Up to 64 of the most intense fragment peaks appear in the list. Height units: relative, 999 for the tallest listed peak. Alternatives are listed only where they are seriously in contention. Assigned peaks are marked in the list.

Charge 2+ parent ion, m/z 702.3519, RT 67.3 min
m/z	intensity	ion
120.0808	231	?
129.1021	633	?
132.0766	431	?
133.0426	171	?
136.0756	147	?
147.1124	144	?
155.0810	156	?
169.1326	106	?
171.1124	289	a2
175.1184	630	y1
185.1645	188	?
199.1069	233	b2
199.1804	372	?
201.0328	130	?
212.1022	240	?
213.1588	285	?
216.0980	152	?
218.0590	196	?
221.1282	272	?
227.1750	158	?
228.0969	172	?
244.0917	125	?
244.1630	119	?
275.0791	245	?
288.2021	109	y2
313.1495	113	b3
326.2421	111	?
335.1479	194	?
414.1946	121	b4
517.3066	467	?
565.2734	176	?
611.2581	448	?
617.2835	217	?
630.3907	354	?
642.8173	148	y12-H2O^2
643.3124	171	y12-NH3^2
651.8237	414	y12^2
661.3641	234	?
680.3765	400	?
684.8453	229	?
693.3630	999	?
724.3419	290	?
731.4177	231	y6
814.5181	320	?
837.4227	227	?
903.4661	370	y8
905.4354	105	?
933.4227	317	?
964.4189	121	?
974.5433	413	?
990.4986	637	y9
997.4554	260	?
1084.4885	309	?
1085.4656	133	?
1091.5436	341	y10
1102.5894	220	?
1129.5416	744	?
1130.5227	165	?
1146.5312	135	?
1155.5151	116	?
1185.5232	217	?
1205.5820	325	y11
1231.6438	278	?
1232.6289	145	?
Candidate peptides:
* TPNTSGDSGWLIR (confidence 0.99)
Mods: none | Precursor error: +3.7 ppm | Matched intensity: 24% | Cleavages seen: 8 of 12 | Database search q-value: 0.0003 | Protein match: 1-phosphatidylinositol 4-kinase (AXG93_1433s1260, A0A176W8W1) | Protein positions: 25-37 | Protein's organism: Marchantia polymorpha

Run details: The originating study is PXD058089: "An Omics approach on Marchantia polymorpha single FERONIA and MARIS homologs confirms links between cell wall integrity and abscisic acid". The biological source of the sample is Marchantia polymorpha. Conditions of this sample: run type: fraction series; material: thallus with rhizoids; pooled conditions: Tak-1, Tak-2, Mpfer-1, Mpmri-1; extract: strong cation exchange fractionation; fraction: SCX fraction 7. Protease for the digest: trypsin. Instrument: Q Exactive Plus, HCD.